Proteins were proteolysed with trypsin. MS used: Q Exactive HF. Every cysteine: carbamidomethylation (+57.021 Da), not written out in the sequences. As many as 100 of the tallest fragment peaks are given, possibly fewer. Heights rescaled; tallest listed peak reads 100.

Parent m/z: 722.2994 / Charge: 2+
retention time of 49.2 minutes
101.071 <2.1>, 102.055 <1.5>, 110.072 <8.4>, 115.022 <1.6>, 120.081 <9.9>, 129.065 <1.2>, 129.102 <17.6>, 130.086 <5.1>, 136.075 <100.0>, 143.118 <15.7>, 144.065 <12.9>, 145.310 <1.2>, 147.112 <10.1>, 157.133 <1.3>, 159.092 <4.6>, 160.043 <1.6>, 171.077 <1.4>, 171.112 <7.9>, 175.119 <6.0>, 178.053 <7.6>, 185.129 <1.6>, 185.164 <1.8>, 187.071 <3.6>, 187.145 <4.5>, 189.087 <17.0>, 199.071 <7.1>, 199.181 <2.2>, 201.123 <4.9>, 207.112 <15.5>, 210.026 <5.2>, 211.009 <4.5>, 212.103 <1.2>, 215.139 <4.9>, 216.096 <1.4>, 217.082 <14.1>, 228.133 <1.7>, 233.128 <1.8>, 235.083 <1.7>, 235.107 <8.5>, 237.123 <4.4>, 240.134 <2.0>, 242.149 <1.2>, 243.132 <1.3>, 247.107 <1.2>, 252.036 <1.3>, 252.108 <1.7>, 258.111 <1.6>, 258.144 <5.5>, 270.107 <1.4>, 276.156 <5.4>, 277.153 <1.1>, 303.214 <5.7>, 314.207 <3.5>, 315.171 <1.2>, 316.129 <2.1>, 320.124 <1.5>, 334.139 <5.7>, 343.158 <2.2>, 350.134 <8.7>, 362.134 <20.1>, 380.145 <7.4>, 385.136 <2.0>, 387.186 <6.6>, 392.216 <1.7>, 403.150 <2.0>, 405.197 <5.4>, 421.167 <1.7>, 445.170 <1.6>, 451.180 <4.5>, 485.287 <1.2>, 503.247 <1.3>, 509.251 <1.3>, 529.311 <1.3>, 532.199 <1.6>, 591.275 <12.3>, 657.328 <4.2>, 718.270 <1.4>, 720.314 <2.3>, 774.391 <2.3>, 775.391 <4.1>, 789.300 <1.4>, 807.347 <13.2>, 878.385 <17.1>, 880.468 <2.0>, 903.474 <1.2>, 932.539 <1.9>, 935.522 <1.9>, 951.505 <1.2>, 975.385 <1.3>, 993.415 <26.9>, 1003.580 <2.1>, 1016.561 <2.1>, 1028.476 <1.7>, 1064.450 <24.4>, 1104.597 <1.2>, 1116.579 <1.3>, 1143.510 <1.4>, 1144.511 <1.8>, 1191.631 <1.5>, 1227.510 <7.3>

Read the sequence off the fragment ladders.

Precursor m/z 722.2994 at 2+ works out to 1442.584 Da neutral mass.

y series, read from the C-terminus, starting from water plus a proton (19.018):
y1 147.112: +128.094 = K
y2 276.156: +129.044 = E
y3 405.197: +129.041 = E
y4 591.275: +186.078 = W
y5 720.314: +129.039 = E
y6 807.347: +87.033 = S
y7 878.385: +71.038 = A
y8 993.415: +115.030 = D
y9 1064.450: +71.035 = A
y10 1227.510: +163.060 = Y
Delta mass, final y ion to intact peptide (MH+): 216.08 = a gap consistent with D + T, or E + S

b ions: N-terminus first, starting mass one proton (1.007):
b2 217.082: +216.075 = a gap consistent with D + T, or E + S
b3 380.145: +163.063 = Y
b4 451.180: +71.035 = A

These singly charged ions give only part of the sequence: [gap 216.075]YADASEWEEK.

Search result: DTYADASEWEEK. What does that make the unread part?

216.075 = DT (calculated 216.075)
Total: 1442.584 Da calculated, 1442.584 Da from the precursor.

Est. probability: 0.99
Fragment matches: imm E (102.055) | y1-H2O (129.102) | y1-NH3 (130.086) | imm Y (136.075) | y1 (147.112) | imm W (159.092) | internal AD (187.071) | a2 (189.087) | b2-H2O (199.071) | internal YA-CO (207.112) | b2 (217.082) | internal YA (235.107) | y2-H2O (258.144) | y2 (276.156) | internal EW (316.129) | internal YAD (350.134) | b3-H2O (362.134) | b3 (380.145) | y3-H2O (387.186) | y3 (405.197) | internal YADA (421.167) | internal EWE (445.170) | b4 (451.180) | internal SEWE (532.199) | y4 (591.275) | y5 (720.314) | y6 (807.347) | y7 (878.385) | y8 (993.415) | y9 (1064.450) | y10 (1227.510)